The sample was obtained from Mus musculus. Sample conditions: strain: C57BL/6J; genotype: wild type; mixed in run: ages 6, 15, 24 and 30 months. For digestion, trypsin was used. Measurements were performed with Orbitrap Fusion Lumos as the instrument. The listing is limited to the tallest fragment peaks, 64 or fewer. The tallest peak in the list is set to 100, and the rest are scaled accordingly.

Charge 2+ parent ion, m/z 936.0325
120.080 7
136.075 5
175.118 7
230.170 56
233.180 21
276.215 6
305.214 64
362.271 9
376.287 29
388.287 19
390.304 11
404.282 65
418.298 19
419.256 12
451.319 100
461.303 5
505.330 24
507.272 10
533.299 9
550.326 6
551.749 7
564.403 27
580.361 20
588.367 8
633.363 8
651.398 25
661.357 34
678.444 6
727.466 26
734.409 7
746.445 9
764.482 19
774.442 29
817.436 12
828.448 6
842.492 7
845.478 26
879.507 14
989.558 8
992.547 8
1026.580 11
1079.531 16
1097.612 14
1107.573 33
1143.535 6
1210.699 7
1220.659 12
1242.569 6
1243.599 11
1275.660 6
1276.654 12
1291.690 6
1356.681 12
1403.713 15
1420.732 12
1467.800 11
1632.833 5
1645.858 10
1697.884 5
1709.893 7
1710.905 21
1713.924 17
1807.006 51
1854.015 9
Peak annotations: 451.319 is y1 +K(tmtpro) | 580.361 is y2 +E | 651.398 is y3 +A | 764.482 is y4 +I | 879.507 is y5 +D | 1026.580 is y6 +F | 1097.612 is y7 +A | 1210.699 is y8 +L | 419.256 is b1 +(tmtpro)-N | 533.299 is b2 +N | 661.357 is b3 +Q | 774.442 is b4 +L | 845.478 is b5 +A | 992.547 is b6 +F | 1107.573 is b7 +D | 1220.659 is b8 +I | 1291.690 is b9 +A | 1420.732 is b10 +E | 828.448 is b5-NH3 | 1403.713 is b10-NH3 | 633.363 is a3 | 746.445 is a4 | 120.080 is Imm-F | 305.214 is intact tag
Best candidate: (tmtpro)-NNQLAFDIAEK(tmtpro) (confidence 99%)
Chemical formula: C71[13C]14H137N17[15N]4O25
Precursor mass error: +3.1 ppm
Explained intensity: 45%
Cleavages seen: 10 of 10
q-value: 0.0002
Species: Mus musculus
Precursor neutral mass: 1870.050 Da
Order taken from the database: none